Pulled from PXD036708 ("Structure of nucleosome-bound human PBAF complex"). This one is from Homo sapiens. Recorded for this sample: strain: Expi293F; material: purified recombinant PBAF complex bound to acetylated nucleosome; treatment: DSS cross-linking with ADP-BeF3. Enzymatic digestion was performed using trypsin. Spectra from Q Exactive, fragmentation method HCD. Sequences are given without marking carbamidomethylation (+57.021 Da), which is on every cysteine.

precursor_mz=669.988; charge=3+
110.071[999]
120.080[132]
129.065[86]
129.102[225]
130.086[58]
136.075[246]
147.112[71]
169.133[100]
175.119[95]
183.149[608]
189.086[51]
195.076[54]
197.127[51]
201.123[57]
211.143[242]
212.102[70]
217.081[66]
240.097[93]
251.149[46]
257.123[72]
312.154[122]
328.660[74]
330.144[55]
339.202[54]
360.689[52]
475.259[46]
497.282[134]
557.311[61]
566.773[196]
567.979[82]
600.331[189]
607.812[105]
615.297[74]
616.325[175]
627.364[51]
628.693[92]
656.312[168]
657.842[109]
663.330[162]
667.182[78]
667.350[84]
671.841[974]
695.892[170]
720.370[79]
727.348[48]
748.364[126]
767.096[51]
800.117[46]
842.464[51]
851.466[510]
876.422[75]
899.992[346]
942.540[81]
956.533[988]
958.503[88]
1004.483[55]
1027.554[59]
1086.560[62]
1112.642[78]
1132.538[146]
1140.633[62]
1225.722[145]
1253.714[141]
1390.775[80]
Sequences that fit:
- SEASLHPVLMSEAPWN[-17.0265]TR (outside chance, 25%)
Observed mass: 2006.942 Da
Peaks accounted for: {"110.071": "imm H", "656.312": "y5", "175.119": "y1", "328.660": "y5^2+", "217.081": "b2", "1004.483": "precursor^2+", "189.086": "a2", "727.348": "y6"}